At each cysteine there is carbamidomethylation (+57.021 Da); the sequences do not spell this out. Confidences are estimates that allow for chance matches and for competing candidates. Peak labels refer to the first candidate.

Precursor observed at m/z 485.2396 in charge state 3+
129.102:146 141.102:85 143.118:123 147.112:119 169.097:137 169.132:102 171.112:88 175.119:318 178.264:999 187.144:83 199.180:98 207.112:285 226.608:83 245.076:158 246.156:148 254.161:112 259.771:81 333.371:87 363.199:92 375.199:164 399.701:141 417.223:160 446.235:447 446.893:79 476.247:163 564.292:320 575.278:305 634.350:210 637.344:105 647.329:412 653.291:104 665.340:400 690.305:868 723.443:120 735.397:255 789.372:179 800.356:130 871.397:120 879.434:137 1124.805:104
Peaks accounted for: 175.119 = y1 | 246.156 = y2 | 375.199 = y3 | 446.235 = y4 | 575.278 = y5 | 690.305 = y6 | 789.372 = y7 | 254.161 = b2 | 417.223 = b3 | 564.292 = b4 | 665.340 = b5 | 879.434 = b7 | 647.329 = b5-H2O | 637.344 = a5 | 245.076 = internal DE
Best candidate: RPYFTVDEAEAR
Probability correct: 99%
PTMs: none | Calculated mass: 1452.6997 Da | Backbone bonds with an ion: 10 of 11 | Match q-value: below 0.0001 | Protein match: Nectin-1 (NECTIN1, A0A2I3M0V8) | Order not fixed by the main ion series: R1-P2

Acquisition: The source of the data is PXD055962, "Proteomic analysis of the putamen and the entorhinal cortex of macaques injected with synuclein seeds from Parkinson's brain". Digestion: trypsin. Fragmentation: HCD; instrument: Orbitrap Fusion Lumos.